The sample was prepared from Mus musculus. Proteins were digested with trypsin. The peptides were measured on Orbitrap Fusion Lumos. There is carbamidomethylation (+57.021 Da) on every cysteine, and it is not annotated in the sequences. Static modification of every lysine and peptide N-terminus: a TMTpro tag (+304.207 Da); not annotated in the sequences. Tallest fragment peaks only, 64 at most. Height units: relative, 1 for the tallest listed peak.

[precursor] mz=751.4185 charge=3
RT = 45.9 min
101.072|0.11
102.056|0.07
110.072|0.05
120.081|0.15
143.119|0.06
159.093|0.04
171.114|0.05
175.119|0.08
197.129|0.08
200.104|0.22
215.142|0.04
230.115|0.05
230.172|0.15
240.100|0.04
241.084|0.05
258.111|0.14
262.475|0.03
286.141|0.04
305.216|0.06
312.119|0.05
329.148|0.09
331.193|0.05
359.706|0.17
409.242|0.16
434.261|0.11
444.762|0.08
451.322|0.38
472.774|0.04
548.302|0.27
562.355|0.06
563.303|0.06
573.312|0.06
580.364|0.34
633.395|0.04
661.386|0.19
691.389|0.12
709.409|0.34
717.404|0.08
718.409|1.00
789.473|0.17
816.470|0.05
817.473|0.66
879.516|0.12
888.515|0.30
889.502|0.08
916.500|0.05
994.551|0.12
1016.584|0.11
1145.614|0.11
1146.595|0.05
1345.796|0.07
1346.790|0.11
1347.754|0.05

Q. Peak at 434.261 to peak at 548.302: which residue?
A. Here the gap is 114.041, a match for asparagine (N) with its residue mass of 114.043.

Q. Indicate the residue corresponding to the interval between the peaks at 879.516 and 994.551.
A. The difference is 115.035, which corresponds to aspartate (D), residue mass 115.027.

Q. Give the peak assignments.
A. 101.072 Q immonium, 102.056 E immonium, 143.119 LG-CO internal, 171.114 LG internal, 200.104 AQ internal, 230.115 QE-CO internal, 240.100 QE-H2O internal, 258.111 QE internal, 286.141 IDG internal, 305.216 cleaved tag, 329.148 AQE internal, 434.261 b(1), 451.322 y(1), 548.302 b(2), 562.355 y(2)-H2O, 580.364 y(2), 633.395 a(3), 661.386 b(3), 691.389 y(3)-H2O, 709.409 y(3), 718.409 b(4), 817.473 b(5), 879.516 y(5), 888.515 b(6), 994.551 y(6), 1016.584 b(7), 1145.614 b(8)

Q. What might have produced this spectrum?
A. ENLGVAQEIDGLEEK
Confidence: 99%
Alternative assignments: none found

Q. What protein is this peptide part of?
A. Coiled-coil domain-containing protein 167 (Ccdc167, Q9D162), residues 7 to 21.

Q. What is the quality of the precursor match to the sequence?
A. The calculated m/z equals 751.4137; accordingly, the error equals +6.4 ppm.

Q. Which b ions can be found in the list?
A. b1, b2, b3, b4, b5, b6, b7 and b8.

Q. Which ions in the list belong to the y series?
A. y1, y2, y3, y5 and y6.